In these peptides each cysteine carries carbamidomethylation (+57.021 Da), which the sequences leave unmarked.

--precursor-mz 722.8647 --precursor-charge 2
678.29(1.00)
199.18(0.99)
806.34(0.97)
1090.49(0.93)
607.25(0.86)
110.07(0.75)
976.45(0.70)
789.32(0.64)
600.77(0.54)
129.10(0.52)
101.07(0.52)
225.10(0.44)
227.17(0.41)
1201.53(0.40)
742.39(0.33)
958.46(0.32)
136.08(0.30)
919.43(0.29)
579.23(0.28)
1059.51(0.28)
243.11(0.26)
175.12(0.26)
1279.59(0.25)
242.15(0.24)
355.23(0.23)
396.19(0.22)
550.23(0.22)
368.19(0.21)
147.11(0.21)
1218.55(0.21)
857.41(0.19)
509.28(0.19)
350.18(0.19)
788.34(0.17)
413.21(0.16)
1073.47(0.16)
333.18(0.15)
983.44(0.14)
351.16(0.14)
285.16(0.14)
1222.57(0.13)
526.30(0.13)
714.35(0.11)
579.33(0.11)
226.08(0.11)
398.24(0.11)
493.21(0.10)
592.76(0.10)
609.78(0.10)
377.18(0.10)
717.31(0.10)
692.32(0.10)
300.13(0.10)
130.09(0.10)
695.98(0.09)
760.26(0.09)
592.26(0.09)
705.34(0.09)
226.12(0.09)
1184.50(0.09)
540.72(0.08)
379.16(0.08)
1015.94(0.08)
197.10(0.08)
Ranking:
- LLQNGIQAGGCGEK	0.99
Modified residues: only the fixed ones; Molecular formula: C59H101N19O21S; Theoretical neutral mass: 1443.7140 Da; Mass error: +0.6 ppm; Bond coverage: 11 of 13; Protein's organism: Nasonia vitripennis; Stretches of unproven order: G12-E13
Fragment annotation: 101.07 -> Q immonium; 129.10 -> y1-18; 130.09 -> y1-17; 147.11 -> y1; 199.18 -> a2; 227.17 -> b2; 242.15 -> internal-LQ; 243.11 -> internal-QN; 285.16 -> internal-NGI; 300.13 -> internal-QNG; 333.18 -> y3; 355.23 -> b3; 413.21 -> internal-LQNG; 493.21 -> y4; 509.28 -> b5-17; 526.30 -> b5; 550.23 -> y5; 600.77 -> y12-18^2; 607.25 -> y6; 609.78 -> y12^2; 678.29 -> y7; 714.35 -> precursor-17^2; 788.34 -> y8-18; 789.32 -> y8-17; 806.34 -> y8; 919.43 -> y9; 976.45 -> y10; 1073.47 -> y11-17; 1090.49 -> y11; 1201.53 -> y12-17; 1218.55 -> y12
Looks chimeric with: HSGM[+15.9949]SEDKGYTTDYYLQR (3+, m/z 722.98): 175.12 -> y1; 225.10 -> b2; 579.33 -> y4; 742.39 -> y5; 760.26 -> b7; 857.41 -> y6; 958.46 -> y7; 1059.51 -> y8; 1222.57 -> y9; 1279.59 -> y10

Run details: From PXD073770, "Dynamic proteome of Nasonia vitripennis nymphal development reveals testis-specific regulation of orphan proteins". The origin of the sample is Nasonia vitripennis. The protease here was trypsin. The instrument was Q Exactive HF.